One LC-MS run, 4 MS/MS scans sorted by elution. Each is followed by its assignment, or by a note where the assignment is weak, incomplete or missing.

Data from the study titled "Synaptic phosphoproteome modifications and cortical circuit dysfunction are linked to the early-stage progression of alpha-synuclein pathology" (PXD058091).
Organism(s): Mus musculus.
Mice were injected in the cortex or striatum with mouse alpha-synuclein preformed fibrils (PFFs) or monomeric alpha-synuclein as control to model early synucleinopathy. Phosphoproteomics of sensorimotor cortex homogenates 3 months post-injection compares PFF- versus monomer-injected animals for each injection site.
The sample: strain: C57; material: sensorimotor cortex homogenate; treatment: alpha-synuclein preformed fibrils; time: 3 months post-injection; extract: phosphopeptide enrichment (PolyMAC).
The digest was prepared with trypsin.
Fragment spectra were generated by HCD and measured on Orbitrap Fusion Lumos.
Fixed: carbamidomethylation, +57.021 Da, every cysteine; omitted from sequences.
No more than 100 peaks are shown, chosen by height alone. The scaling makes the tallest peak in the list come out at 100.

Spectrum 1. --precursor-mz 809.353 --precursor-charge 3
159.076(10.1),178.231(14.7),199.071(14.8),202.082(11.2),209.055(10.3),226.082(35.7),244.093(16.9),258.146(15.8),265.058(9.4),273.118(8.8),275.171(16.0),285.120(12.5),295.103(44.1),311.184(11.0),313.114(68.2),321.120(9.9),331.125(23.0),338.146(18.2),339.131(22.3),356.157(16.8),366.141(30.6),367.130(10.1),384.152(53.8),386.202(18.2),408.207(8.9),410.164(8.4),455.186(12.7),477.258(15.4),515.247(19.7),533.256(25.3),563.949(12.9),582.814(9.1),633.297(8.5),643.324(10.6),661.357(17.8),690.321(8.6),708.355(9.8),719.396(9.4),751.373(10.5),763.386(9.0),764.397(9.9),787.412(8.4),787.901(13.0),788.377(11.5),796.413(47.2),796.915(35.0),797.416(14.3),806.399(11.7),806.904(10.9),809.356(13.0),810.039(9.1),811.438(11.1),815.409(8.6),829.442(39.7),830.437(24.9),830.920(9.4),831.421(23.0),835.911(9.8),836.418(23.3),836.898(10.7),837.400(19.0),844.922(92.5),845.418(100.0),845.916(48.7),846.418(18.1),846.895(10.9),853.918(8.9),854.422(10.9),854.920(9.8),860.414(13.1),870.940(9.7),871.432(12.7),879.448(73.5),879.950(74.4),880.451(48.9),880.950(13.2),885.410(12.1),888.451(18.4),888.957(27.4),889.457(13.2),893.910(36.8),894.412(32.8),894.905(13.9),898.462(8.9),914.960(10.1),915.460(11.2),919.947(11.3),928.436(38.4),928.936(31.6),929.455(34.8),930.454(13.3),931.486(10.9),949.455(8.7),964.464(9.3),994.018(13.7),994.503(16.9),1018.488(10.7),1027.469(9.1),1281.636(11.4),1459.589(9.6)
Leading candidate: ENSAAPS[Phospho]PGRPQSAS[Phospho]PAKEEQK
P(correct): 90%
Other candidates: ENSAAPS[Phospho]PGRPQS[Phospho]ASPAKEEQK, probability 5%
The site of the modification is ambiguous.
Protein: Paralemmin-1 (Palm, Q9Z0P4)
Location: 110-131
Peak assignments (best match): 226.082 -> b2-H2O; 244.093 -> b2; 258.146 -> y2-NH3; 273.118 -> internal NSA; 275.171 -> y2; 311.184 -> internal PGR; 313.114 -> b3-H2O; 331.125 -> b3; 384.152 -> b4-H2O; 386.202 -> y3-H2O; 455.186 -> b5-H2O; 515.247 -> y4-H2O; 533.256 -> y4; 661.357 -> y5; 690.321 -> y12 2+; 796.413 -> y15-H3PO4 2+; 796.915 -> y15-H3PO4 2+ isotope; 797.416 -> y15-H3PO4 2+ 2nd isotope; 809.356 -> precursor 3+; 811.438 -> y7-H2O; 829.442 -> y7; 836.898 -> y15-NH3 2+; 837.400 -> y15-NH3 2+ isotope; 898.462 -> y8-H3PO4; 928.436 -> y17-H3PO4 2+; 928.936 -> y17-H3PO4 2+ isotope; 949.455 -> b10-H3PO4; 1281.636 -> y12-H3PO4

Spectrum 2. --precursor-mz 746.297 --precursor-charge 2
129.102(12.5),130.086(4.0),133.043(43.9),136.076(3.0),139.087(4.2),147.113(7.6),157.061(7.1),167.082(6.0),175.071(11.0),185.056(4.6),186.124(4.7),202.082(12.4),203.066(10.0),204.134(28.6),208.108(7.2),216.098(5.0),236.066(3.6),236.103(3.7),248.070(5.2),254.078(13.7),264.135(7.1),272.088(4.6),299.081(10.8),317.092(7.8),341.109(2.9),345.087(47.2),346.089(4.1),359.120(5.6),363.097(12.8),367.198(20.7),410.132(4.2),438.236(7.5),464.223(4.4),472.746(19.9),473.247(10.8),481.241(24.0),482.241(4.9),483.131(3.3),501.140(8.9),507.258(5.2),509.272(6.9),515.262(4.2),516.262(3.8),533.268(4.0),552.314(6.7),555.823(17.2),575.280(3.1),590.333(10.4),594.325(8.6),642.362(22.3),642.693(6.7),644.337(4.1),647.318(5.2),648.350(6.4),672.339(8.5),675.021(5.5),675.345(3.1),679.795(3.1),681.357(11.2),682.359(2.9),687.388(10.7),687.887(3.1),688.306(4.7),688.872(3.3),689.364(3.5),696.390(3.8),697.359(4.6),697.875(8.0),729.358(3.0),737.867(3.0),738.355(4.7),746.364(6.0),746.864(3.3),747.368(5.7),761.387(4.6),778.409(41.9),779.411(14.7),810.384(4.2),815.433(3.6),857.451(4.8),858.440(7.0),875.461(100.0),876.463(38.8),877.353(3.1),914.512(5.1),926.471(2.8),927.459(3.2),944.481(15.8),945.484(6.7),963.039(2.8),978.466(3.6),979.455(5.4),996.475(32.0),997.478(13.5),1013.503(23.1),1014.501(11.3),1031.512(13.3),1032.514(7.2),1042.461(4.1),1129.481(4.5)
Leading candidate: DSCSS[Phospho]PPSLNYGK
P(correct): 99%
Other candidates: none
Protein: Protein Shroom2 (Shroom2, A2ALU4)
Location: 1161-1173
Peak assignments: 129.102 -> y1-H2O; 130.086 -> y1-NH3; 133.043 -> imm(C(cam)); 136.076 -> imm(Y); 147.113 -> y1; 175.071 -> a2; 185.056 -> b2-H2O; 186.124 -> y2-H2O; 203.066 -> b2; 204.134 -> y2; 248.070 -> internal SC; 345.087 -> b3-H2O; 346.089 -> b3-H2O isotope; 363.097 -> b3; 367.198 -> y3; 438.236 -> y8 2+; 472.746 -> y9-H3PO4 2+; 473.247 -> y9-H3PO4 2+ isotope; 481.241 -> y4; 482.241 -> y4 isotope; 509.272 -> internal PPSLN; 575.280 -> internal PSLNY; 594.325 -> y5; 672.339 -> internal PPSLNY; 681.357 -> y6; 682.359 -> y6 isotope; 761.387 -> y7-NH3; 778.409 -> y7; 779.411 -> y7 isotope; 857.451 -> y8-H2O; 858.440 -> y8-NH3; 875.461 -> y8; 876.463 -> y8 isotope; 944.481 -> y9-H3PO4; 945.484 -> y9-H3PO4 isotope; 1031.512 -> y10-H3PO4; 1032.514 -> y10-H3PO4 isotope; 1042.461 -> y9

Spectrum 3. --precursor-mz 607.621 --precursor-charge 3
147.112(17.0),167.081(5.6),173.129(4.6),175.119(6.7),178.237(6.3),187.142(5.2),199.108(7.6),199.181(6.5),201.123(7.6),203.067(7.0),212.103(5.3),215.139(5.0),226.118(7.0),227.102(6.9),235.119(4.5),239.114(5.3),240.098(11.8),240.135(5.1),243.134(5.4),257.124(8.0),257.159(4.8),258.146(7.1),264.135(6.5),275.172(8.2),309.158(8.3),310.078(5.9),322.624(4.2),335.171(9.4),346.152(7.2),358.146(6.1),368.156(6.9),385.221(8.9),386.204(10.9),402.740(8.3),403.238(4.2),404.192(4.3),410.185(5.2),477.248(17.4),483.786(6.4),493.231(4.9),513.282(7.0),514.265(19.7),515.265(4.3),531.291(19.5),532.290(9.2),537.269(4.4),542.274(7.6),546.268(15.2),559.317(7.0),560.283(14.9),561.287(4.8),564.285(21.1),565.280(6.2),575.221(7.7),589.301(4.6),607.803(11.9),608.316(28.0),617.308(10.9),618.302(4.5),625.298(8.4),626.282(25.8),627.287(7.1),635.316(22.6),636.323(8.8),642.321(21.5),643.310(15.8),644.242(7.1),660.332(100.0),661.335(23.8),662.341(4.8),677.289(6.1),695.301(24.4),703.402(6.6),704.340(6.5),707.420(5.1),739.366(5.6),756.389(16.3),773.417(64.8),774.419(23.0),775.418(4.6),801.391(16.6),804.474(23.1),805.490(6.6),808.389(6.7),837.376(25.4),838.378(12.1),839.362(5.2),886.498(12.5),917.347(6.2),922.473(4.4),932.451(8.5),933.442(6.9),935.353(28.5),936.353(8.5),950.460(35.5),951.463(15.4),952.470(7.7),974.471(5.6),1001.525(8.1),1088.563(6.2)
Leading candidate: AAS[Phospho]PPASASDLIEQQQK
P(correct): 99%
Other candidates: none
Protein: Striatin-interacting protein 1 (Strip1, Q8C079)
Location: 333-349
Peak assignments: 147.112 -> y1; 203.067 -> internal SD; 212.103 -> b3-H3PO4; 215.139 -> internal IE-CO; 243.134 -> internal IE; 257.124 -> internal QQ; 257.159 -> y2-H2O; 258.146 -> y2-NH3; 275.172 -> y2; 309.158 -> b4-H3PO4; 310.078 -> b3; 385.221 -> y3-H2O; 386.204 -> y3-NH3; 477.248 -> b6-H3PO4; 513.282 -> y4-H2O; 514.265 -> y4-NH3; 515.265 -> y4-NH3 isotope; 531.291 -> y4; 532.290 -> y4 isotope; 564.285 -> b7-H3PO4; 575.221 -> b6; 635.316 -> b8-H3PO4; 636.323 -> b8-H3PO4 isotope; 642.321 -> y5-H2O; 643.310 -> y5-NH3; 644.242 -> b7-H2O; 660.332 -> y5; 661.335 -> y5 isotope; 662.341 -> y5 2nd isotope; 756.389 -> y14 2+; 773.417 -> y6; 774.419 -> y6 isotope; 775.418 -> y6 2nd isotope; 837.376 -> b10-H3PO4; 838.378 -> b10-H3PO4 isotope; 886.498 -> y7; 917.347 -> b10-H2O; 935.353 -> b10; 936.353 -> b10 isotope; 950.460 -> b11-H3PO4; 951.463 -> b11-H3PO4 isotope; 952.470 -> b11-H3PO4 2nd isotope; 1001.525 -> y8; 1088.563 -> y9

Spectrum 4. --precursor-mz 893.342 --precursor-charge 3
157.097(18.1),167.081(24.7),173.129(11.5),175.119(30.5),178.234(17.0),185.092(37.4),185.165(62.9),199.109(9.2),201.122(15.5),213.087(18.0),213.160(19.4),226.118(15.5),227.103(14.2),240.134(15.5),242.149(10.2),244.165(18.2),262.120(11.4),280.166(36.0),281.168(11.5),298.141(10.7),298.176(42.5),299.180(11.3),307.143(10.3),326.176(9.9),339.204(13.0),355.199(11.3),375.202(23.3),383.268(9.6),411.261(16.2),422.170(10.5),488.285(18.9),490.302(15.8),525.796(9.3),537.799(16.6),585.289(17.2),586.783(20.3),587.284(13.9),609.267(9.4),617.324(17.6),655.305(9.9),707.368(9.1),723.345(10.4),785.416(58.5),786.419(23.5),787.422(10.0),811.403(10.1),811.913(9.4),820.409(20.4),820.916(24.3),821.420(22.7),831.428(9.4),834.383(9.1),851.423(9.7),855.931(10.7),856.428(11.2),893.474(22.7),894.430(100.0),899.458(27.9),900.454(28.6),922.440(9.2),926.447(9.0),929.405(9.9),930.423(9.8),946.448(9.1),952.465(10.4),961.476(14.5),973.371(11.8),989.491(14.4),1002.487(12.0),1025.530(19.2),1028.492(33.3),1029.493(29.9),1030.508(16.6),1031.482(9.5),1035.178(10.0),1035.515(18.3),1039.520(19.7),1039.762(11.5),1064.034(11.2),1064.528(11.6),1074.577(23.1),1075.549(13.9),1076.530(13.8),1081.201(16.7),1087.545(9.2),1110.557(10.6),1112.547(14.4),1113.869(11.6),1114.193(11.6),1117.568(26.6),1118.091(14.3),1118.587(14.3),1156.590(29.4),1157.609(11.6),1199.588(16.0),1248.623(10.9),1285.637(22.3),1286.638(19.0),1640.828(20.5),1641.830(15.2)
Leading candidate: GGPGPGMMCGAVSDLLS[Phospho]DTEEDDKC
P(correct): 40%
Other candidates: GGPGPGMMCGAVSDLLSDT[Phospho]EEDDKC, probability 15%
The site of the modification is ambiguous.
Peak assignments (best match): 307.143 -> y2; 422.170 -> y3; 973.371 -> b11